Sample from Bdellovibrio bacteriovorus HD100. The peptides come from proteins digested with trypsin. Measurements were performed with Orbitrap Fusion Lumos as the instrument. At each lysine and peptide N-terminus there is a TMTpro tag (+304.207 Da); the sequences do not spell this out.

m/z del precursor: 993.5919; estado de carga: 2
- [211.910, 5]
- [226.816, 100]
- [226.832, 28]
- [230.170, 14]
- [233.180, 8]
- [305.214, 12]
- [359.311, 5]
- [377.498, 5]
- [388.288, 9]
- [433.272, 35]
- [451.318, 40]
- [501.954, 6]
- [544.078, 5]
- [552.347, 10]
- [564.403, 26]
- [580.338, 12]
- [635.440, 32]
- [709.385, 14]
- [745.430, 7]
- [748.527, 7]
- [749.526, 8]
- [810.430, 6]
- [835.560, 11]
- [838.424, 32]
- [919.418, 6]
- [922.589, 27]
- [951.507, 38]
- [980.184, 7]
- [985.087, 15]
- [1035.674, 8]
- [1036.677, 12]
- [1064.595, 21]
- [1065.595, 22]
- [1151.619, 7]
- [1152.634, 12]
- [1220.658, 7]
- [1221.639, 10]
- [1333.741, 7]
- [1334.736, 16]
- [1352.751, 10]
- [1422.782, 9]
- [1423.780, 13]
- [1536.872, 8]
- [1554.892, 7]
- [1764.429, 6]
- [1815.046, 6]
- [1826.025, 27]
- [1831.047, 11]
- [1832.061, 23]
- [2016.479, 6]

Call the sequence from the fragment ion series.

The precursor at m/z 993.5919, charge 2+, has a neutral mass of 1985.169 Da.

The y ions, taken from the C-terminus, build up from water plus a proton (19.018):
y1 451.318: +432.300 = K(+304.21)
y2 564.403: +113.085 = L/I
y3 635.440: +71.037 = A
y4 748.527: +113.087 = L/I
y5 835.560: +87.033 = S
y6 922.589: +87.029 = S
y7 1035.674: +113.085 = L/I
Intact peptide (MH+) less the final y ion: 950.50 = an unresolved gap

From the N-terminus, the b series, with one proton (1.007) as its origin:
b1 433.272: +432.265 = Q with the terminal +304.21
b2 580.338: +147.066 = F
b3 709.385: +129.047 = E
b4 838.424: +129.039 = E
b5 951.507: +113.083 = L/I
b6 1064.595: +113.088 = L/I
b7 1151.619: +87.024 = S
b 1422.782: +271.163 = an unresolved gap
From the last b ion to the whole peptide (MH+, less water): 545.38 = a gap that may be K(+304.21) + L/I (this step gives no order)

The peptide assignment is QFEELISSLALK, for which the calculated mass is 1985.169 Da. Caveat: nothing in these steps tells L from I.

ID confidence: 99%
What each peak is: cleaved tag at 305.214, b1 at 433.272, y1 at 451.318, a2 at 552.347, y2 at 564.403, b2 at 580.338, y3 at 635.440, b3 at 709.385, y4 at 748.527, a4 at 810.430, y5 at 835.560, b4 at 838.424, y6 at 922.589, b5 at 951.507, precursor-NH3^2 at 985.087, y7 at 1035.674, b6 at 1064.595, b6 iso1 at 1065.595, b7 at 1151.619, b8-H2O at 1220.658, b8-NH3 at 1221.639, b9-H2O at 1333.741, b9-NH3 at 1334.736, b10 at 1422.782, b10 iso1 at 1423.780, y11-NH3 at 1536.872